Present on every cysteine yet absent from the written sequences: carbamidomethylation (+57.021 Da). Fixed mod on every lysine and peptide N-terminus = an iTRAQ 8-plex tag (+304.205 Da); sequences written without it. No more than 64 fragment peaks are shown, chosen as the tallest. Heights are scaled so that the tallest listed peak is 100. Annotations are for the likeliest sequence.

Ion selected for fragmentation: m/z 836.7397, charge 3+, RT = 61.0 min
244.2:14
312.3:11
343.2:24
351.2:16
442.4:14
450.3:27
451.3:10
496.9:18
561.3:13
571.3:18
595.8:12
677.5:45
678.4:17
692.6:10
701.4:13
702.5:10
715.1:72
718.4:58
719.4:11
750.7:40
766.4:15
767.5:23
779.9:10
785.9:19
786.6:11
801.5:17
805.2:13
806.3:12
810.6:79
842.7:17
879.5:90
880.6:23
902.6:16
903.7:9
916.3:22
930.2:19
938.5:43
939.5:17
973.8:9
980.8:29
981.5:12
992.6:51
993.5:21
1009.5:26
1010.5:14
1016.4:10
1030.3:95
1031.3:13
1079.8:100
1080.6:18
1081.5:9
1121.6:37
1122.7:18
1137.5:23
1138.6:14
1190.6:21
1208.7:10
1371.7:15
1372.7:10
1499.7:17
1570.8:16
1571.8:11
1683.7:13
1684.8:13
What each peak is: b9-H2O++ = 677.5; b10++ = 715.1; b11++ = 750.7; b4 = 766.4; b12++ = 785.9; b13++ = 842.7; b5 = 879.5; b5 M+1 = 880.6; y7 = 938.5; y7 M+1 = 939.5; b6 = 992.6; b6 M+1 = 993.5; y8 = 1009.5; y8 M+1 = 1010.5; y9 = 1080.6; y9 M+1 = 1081.5; b7 = 1121.6; b7 M+1 = 1122.7; y10 = 1137.5; y10 M+1 = 1138.6; b8-H2O = 1190.6; b8 = 1208.7; b9 = 1371.7; b9 M+1 = 1372.7; b11 or y13-NH3 = 1499.7; b12 = 1570.8; b12 M+1 = 1571.8
Proposed peptide: ENM[Oxidation]AIIESYGAALM[Dioxidation]EVVCR [85%]
Intensity explained: 46%; Bond coverage: 10 of 18; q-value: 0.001; Order not fixed by the main ion series: E1-A4, M14-R19

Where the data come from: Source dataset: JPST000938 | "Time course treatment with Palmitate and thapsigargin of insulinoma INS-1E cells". The biological material was derived from Rattus rattus. Recorded for this sample: material: INS-1E insulinoma cells; strain: INS-1E. The proteins underwent trypsin digestion. Spectra from LTQ Orbitrap Velos, fragmentation method CID. The fragment scans are low resolution (about ±0.5 m/z).